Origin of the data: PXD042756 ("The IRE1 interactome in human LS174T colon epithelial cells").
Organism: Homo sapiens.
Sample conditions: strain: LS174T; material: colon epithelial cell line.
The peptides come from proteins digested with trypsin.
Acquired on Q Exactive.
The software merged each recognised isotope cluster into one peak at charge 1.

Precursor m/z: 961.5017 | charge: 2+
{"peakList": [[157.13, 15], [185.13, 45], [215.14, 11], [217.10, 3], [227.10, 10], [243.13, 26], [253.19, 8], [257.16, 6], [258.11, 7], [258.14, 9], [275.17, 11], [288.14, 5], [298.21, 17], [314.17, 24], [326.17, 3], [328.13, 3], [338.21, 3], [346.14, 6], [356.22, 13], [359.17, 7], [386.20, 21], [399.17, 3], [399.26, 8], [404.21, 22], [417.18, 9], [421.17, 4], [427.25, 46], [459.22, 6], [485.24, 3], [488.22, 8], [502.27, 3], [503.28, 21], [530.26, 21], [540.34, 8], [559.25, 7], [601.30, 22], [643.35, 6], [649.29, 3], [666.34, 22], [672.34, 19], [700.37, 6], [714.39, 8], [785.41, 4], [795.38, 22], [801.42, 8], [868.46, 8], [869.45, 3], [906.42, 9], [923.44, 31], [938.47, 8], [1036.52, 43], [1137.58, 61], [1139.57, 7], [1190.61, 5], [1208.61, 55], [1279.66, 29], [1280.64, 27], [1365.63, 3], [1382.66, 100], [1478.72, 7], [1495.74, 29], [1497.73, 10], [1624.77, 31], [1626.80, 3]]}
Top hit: IAIELCAATLQEYVEQK 99%
Mods: none
Formula: C85H140N20O28S
Calculated mass: 1920.9867 Da
Error: +1.1 ppm
Cleavages seen: 14 of 16
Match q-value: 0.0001
Protein's organism: Homo sapiens
Precursor neutral mass: 1920.989 Da
Specificity: one end was not made by the enzyme
Order taken from the database: I1-A2, Q16-K17
Peak labels: 157.13 a2, 185.13 b2, 215.14 internal-TL, 217.10 internal-LC, 243.13 internal-IE, 257.16 y2-H2O, 258.11 internal-QE, 258.14 y2-NH3, 275.17 y2, 288.14 internal-LCA, 298.21 b3, 314.17 internal-AIE, 338.21 internal-IEL-H2O, 346.14 internal-ELC, 356.22 internal-IEL, 359.17 internal-LCAA, 386.20 y3-H2O, 399.26 a4, 404.21 y3, 417.18 internal-ELCA, 421.17 internal-QEY, 427.25 b4, 503.28 y4, 540.34 b5, 643.35 b6, 666.34 y5, 714.39 b7, 785.41 b8, 795.38 y6, 868.46 b9-H2O, 906.42 y7-NH3, 923.44 y7, 1036.52 y8, 1137.58 y9, 1190.61 y10-H2O, 1208.61 y10, 1279.66 y11, 1365.63 y12-NH3, 1382.66 y12, 1478.72 y13-NH3, 1495.74 y13, 1624.77 y14